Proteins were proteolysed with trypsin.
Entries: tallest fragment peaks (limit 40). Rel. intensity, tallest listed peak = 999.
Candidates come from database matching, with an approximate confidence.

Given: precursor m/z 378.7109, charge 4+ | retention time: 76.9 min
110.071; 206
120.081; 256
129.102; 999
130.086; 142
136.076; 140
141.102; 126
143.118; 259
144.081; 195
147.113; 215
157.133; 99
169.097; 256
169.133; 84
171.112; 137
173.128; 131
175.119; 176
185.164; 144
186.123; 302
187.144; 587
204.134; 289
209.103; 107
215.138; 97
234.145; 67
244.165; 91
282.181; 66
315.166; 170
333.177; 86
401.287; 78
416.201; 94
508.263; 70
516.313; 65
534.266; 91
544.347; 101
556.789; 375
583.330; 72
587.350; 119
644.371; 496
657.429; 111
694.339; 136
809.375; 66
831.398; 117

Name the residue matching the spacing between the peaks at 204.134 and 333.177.
Gap 129.043: glutamate (E), residue mass 129.043.

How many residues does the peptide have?
Peptide length = 14 residues.

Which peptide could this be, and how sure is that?
TLGKPALHDFVEGK, probability 0.99

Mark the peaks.
m/z 147.113: y1
m/z 204.134: y2
m/z 333.177: y3
m/z 694.339: y6
m/z 831.398: y7
m/z 416.201: y7^2
m/z 508.263: y9^2
m/z 556.789: y10^2
m/z 215.138: b2
m/z 129.102: y1-18
m/z 130.086: y1-17
m/z 186.123: y2-18
m/z 315.166: y3-18
m/z 187.144: a2
m/z 244.165: a3
m/z 282.181: int. PAL
m/z 534.266: int. PALHD
m/z 110.071: imm H
m/z 120.081: imm F

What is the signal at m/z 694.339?
At m/z 694.339: y6, corresponding to the last 6 residues (DFVEGK), charge 1+.

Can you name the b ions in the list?
b2.

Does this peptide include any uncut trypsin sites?
No missed sites.

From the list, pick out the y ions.
y1, y2, y3, y6, y7, y9 and y10.